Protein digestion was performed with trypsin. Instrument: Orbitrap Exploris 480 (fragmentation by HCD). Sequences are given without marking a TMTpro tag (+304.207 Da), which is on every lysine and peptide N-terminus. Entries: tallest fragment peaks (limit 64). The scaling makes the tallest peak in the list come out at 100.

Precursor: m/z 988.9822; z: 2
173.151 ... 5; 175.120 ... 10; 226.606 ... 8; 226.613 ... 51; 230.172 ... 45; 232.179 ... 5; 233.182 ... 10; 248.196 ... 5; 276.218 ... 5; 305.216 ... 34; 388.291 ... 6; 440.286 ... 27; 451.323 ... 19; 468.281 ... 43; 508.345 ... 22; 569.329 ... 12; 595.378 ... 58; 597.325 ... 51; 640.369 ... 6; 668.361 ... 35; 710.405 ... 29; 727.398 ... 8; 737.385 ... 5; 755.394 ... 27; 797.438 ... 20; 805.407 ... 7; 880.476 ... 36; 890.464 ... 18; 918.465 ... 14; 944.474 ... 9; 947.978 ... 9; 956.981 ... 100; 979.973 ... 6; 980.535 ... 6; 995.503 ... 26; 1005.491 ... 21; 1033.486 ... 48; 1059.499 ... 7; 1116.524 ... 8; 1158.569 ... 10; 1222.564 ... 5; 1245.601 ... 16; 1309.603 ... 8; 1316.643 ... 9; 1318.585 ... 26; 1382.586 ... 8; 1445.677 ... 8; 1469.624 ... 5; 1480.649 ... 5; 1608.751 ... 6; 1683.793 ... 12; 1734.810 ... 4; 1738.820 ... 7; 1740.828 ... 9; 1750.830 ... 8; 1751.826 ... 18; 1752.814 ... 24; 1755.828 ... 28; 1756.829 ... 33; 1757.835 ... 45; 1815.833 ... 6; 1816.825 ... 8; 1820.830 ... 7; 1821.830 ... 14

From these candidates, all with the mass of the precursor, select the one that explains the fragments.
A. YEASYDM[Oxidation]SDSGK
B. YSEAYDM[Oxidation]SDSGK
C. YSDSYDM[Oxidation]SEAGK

Candidate A. A count of matched b and y ions gives 17 for A, 14 for B and 4 for C.

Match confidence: almost certain
Peak assignments: 451.323: y1 | 508.345: y2 | 595.378: y3 | 710.405: y4 | 797.438: y5 | 944.474: y6 | 1059.499: y7 | 1222.564: y8 | 1309.603: y9 | 468.281: b1 | 597.325: b2 | 668.361: b3 | 755.394: b4 | 918.465: b5 | 1033.486: b6 | 1382.586: b9 | 1469.624: b10 | 880.476: y6-CH4SO | 995.503: y7-CH4SO | 1158.569: y8-CH4SO | 1245.601: y9-CH4SO | 1316.643: y10-CH4SO | 1445.677: y11-CH4SO | 737.385: b4-H2O | 1116.524: b7-CH4SO | 1318.585: b9-CH4SO | 440.286: a1 | 569.329: a2 | 640.369: a3 | 727.398: a4 | 890.464: a5 | 1005.491: a6 | 956.981: parent-CH4SO 2+ | 979.973: parent-H2O 2+ | 305.216: intact tag